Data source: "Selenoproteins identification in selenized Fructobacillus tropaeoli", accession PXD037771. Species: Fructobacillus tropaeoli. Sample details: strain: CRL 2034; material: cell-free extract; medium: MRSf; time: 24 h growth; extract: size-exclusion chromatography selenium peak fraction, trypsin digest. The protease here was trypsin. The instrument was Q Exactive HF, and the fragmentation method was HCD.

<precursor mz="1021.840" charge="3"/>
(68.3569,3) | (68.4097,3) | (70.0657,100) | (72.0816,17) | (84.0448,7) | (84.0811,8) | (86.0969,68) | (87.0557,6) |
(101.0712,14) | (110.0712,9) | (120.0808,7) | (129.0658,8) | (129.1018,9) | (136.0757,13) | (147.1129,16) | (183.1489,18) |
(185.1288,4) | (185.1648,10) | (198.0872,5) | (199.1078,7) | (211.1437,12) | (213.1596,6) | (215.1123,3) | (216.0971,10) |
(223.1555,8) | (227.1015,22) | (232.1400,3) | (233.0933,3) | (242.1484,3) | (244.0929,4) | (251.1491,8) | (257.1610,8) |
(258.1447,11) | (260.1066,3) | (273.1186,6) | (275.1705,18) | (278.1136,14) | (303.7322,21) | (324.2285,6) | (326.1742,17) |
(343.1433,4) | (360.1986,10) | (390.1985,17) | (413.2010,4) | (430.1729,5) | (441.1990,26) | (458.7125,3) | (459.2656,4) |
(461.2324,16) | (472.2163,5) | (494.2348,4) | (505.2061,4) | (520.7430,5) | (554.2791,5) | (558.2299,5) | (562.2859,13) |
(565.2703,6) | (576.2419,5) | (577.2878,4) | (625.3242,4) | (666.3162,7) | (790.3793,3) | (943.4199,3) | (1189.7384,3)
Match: HIDQATYNPLIAGSQMTIAFTDLTADQK (high)
Modified residues: none; Elemental formula: C134H211N35O45S; Calculated mass: 3062.5019 Da; Bonds covered: 13 of 27; Organism: Fructobacillus tropaeoli
Peaks accounted for: 70.0657: imm(P) | 84.0448: imm(Q-NH3) | 84.0811: imm(K-NH3) | 86.0969: imm(L/I) | 87.0557: imm(N) | 101.0712: imm(Q) | 110.0712: imm(H) | 120.0808: imm(F) | 129.0658: int. AG | 129.1018: y1-H2O | 136.0757: imm(Y) | 147.1129: y1 | 183.1489: int. PL-CO | 185.1288: int. IA | 198.0872: int. SQ-H2O | 211.1437: int. PL | 216.0971: int. SQ | 223.1555: a2 | 233.0933: int. MT | 242.1484: int. IAG | 244.0929: int. DQ | 251.1491: b2 | 257.1610: y2-H2O | 258.1447: y2-NH3 | 260.1066: int. QM | 273.1186: int. GSQ | 275.1705: y2 | 278.1136: int. YN | 324.2285: int. PLI | 390.1985: y3 | 461.2324: y4 | 472.2163: b8(2+) | 494.2348: b4 | 520.7430: b9(2+) | 562.2859: y5 | 565.2703: b5 | 577.2878: b10(2+) | 625.3242: b11-NH3(2+) | 666.3162: b6 | 790.3793: y7 | 943.4199: b8